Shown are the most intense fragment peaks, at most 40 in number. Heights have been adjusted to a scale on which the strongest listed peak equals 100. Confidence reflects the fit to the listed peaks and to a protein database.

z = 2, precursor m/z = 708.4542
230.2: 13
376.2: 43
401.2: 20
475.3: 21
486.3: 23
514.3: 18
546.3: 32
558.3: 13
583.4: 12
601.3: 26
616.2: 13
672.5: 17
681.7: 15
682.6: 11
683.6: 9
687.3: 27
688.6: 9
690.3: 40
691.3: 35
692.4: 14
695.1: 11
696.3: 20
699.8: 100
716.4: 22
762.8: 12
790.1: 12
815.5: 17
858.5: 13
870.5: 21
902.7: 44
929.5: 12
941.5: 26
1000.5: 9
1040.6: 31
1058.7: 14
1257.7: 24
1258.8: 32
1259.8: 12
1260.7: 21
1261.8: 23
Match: [TMT6plex]-GNISVK[Acetyl]AVK[TMT6plex] [99%]
Modifications: a TMT 6/10/11-plex tag on the N-terminus, acetylation on K6 and a TMT 6/10/11-plex tag on K9; Molecular formula: C58[13C]8H116N14[15N]2O17; Monoisotopic mass: 1414.8913 Da; Explained intensity: 50%; Bonds covered: 7 of 8; Source protein: Cyclin-dependent kinase 13 (CDK13, Q14004); Protein positions: 627-635; Measured neutral mass: 1414.894 Da; Residues whose order the peaks leave open: G1-N2
Fragment assignments: 699.8 (parent-H2O(2+)), 902.7 (y6), 376.2 (y1), 546.3 (y3), 1040.6 (b8), 601.3 (b4), 941.5 (b7), 486.3 (a3), 716.4 (y4), 475.3 (y2), 870.5 (b6), 401.2 (b2), 514.3 (b3), 815.5 (y5)

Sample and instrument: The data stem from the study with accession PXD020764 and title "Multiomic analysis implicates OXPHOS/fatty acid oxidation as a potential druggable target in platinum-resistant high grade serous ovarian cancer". Sample species: Homo sapiens. Peptides were produced with trypsin as the protease. Spectra from Orbitrap Fusion, fragmentation method CID. Low-resolution MS/MS; allow 0.5 m/z on fragment masses.